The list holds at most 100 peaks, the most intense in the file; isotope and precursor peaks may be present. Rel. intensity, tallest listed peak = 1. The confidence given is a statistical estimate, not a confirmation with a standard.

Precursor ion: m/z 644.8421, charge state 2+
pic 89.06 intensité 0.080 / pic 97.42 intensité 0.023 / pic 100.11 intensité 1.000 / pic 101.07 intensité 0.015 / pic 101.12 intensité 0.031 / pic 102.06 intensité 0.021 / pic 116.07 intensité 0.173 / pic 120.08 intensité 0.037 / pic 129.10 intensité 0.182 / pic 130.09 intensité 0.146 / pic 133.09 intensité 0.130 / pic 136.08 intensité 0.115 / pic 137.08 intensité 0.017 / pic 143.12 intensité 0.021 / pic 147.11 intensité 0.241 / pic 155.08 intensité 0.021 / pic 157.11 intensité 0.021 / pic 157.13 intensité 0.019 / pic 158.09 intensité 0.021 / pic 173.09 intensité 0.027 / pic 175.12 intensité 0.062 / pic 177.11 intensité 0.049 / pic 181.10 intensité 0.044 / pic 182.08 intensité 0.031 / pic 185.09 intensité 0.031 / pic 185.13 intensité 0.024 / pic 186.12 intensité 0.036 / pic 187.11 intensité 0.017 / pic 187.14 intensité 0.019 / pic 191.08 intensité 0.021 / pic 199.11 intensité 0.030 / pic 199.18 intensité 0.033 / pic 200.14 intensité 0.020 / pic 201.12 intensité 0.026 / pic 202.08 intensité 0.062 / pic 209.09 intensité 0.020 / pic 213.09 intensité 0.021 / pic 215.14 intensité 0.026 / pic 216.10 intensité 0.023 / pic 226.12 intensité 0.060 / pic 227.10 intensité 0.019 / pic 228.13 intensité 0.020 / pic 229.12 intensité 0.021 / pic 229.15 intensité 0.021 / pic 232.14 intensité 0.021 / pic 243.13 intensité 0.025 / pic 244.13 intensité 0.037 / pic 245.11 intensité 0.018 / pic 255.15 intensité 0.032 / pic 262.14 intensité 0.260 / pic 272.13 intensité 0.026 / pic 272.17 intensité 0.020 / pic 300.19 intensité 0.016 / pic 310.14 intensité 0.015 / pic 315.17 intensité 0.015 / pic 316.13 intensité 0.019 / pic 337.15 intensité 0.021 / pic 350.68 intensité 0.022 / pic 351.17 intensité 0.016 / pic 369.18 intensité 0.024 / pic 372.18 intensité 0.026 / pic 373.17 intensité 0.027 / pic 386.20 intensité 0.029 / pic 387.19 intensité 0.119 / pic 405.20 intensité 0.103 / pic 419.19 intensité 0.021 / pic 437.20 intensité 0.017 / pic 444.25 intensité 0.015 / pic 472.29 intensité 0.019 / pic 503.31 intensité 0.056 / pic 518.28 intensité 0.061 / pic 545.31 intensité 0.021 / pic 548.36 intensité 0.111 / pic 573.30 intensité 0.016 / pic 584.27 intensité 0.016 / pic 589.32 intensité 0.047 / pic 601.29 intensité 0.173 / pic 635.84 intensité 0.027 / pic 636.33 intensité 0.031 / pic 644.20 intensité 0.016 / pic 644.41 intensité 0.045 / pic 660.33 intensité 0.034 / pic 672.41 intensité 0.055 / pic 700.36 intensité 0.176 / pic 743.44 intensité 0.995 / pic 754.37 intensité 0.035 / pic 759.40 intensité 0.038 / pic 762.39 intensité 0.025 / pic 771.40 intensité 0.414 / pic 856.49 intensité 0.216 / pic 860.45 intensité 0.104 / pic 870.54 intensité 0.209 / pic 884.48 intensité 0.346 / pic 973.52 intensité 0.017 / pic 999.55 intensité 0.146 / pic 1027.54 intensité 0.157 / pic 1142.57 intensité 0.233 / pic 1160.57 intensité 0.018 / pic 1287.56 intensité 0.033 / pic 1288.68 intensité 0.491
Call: RDTVEVALE[+14.0157]DK
Estimated probability: 90%
Lower-ranked matches: none found
Modified residues: methylation on E9 | Monoisotopic mass: 1287.6670 Da | Error: +2.0 ppm | Share of listed intensity explained: 45% | Neutral mass: 1287.670 Da
Fragment ions: y1+ (147.11), y2+ (262.14), y3+ (405.20), y4+ (518.28), y5+ (589.32), b2+ (272.13), b5+ (601.29), b6+ (700.36), b6++ (350.68), b7+ (771.40), b7++ (386.20), b8+ (884.48), b9+ (1027.54), b10+ (1142.57), y1-H2O+ (129.10), y1-NH3+ (130.09), y2-H2O+ (244.13), y2-NH3+ (245.11), y3-H2O+ (387.19), b5-NH3+ (584.27), b7-NH3+ (754.37), a5+ (573.30), a8+ (856.49), a9+ (999.55), precursor-H2O++ (635.84), precursor-NH3++ (636.33), precursor+ (1288.68), LE[+14.0157]D internal (372.18), E immonium (102.06)

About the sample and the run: The study's record names Homo sapiens and Mus musculus. Digest: trypsin. The data come from Q Exactive. Note that fragments of known charge are reported as if singly charged.